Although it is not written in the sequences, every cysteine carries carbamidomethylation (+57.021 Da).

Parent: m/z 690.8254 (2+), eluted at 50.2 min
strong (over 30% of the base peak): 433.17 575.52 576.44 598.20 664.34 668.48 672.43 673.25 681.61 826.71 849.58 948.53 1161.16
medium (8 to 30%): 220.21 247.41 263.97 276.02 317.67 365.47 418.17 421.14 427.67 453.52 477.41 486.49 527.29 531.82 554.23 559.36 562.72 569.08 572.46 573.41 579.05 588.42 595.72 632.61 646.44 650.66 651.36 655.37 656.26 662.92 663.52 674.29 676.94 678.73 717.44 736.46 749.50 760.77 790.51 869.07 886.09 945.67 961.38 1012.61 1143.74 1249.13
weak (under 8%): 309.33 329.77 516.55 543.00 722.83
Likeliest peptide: VFWVGQDESLSN (secure, 98%)
Modified residues: none
Explained intensity: 21%
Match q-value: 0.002
Observed mass: 1379.636 Da
Termini: one end was not made by the enzyme
Labelled peaks:
681.61 → precursor-H2O^2
948.53 → y(9)
664.34 → y(6)
849.58 → y(8)
433.17 → b(3)
220.21 → y(2)
717.44 → b(6)
247.41 → b(2)
1143.74 → b(10)-H2O
961.38 → b(8)

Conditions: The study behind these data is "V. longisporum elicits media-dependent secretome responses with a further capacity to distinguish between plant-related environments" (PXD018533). The sample comes from Verticillium longisporum. Sample conditions: strain: Vl43; material: culture supernatant (exoproteome); medium: simulated xylem medium; time: 4 days in test medium after 4 days pre-culture. Cleavage enzyme: trypsin. Instrument used: LTQ Orbitrap Velos. Fragmentation used: CID. Expect fragment mass errors of up to 0.5 m/z.